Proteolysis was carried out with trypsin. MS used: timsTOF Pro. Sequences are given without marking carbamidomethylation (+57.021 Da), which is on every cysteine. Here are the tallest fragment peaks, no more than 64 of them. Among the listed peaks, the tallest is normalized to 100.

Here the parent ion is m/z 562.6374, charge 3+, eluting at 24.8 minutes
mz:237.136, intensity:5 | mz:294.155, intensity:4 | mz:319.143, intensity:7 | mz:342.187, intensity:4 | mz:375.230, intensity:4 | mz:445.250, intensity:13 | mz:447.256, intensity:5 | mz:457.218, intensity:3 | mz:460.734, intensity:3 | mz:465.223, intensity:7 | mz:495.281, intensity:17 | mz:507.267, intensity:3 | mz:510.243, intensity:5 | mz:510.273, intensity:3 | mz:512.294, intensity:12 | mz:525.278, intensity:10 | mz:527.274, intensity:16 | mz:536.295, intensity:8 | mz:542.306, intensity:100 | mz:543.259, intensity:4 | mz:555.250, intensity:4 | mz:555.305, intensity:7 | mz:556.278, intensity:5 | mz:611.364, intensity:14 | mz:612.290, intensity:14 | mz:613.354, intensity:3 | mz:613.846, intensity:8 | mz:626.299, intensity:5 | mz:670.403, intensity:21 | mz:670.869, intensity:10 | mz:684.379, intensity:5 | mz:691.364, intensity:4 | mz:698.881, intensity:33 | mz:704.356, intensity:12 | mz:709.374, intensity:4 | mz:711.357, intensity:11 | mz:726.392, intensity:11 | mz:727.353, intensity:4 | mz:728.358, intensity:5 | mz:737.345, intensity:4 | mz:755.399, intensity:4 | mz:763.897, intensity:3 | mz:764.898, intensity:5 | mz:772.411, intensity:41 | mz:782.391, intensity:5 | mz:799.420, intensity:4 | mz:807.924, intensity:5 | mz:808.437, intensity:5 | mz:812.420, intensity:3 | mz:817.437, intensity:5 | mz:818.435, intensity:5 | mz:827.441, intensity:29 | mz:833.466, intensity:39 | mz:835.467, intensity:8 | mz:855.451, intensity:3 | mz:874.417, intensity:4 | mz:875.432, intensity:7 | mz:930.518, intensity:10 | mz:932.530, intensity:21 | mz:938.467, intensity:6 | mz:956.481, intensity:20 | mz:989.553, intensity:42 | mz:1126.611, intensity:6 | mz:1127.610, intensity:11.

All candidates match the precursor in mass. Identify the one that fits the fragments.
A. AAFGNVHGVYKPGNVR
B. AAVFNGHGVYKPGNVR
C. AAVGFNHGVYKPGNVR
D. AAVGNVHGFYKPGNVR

A

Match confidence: 99%
Matched peaks:
- 237.136: VH internal
- 294.155: VHG internal
- 319.143: FGN internal
- 445.250: y4
- 457.218: HGVY internal
- 495.281: y9++
- 525.278: y5-NH3
- 542.306: y5
- 543.259: b6-NH3
- 555.305: y10-NH3++
- 613.354: y11++
- 670.403: y6
- 698.881: y13++
- 737.345: b8-NH3
- 763.897: y14-NH3++
- 772.411: y14++
- 799.420: y15-NH3++
- 807.924: y15++
- 833.466: y7
- 932.530: y8
- 989.553: y9
- 1126.611: y10